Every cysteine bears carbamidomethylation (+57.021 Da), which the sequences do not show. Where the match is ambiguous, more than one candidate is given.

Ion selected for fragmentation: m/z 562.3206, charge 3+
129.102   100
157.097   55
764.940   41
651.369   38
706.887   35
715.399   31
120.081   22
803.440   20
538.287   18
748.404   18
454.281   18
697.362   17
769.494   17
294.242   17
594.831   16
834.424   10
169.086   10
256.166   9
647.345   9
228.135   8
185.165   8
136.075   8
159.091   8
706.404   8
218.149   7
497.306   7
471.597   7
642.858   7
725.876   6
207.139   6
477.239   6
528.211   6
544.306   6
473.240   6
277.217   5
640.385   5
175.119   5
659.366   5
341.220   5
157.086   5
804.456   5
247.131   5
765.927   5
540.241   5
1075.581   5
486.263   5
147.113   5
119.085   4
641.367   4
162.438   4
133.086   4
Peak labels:
a1: 129.102
b1: 157.097
y14^2: 764.940
y12^2: 651.369
y13-NH3^2: 706.887
y13^2: 715.399
y10^2: 538.287
y4: 454.281
y7: 697.362
y11^2: 594.831
y8: 834.424
b2: 256.166
int. VQ: 228.135
y13-H2O^2: 706.404
y2: 218.149
b4: 497.306
y12-NH3^2: 642.858
int. VQL: 341.220
y10: 1075.581
y1: 147.113
Best hit: [+43.0058]-IVQLLLQHGADVHAK (confidence 0.99)
Calculated monoisotopic mass: 1683.9420 Da
Matched intensity: 64%
Bond coverage: 10 of 14
Residues whose order the peaks leave open: L6-Q7, G9-D11, V12-H13

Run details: The origin of the sample is Homo sapiens. Experimental condition: strain: U2OS; treatment: hydroxyurea; time: 2 h; extract: His10-SUMO-2 conjugate purification (denaturing). The digest was prepared with trypsin. Fragmentation | HCD.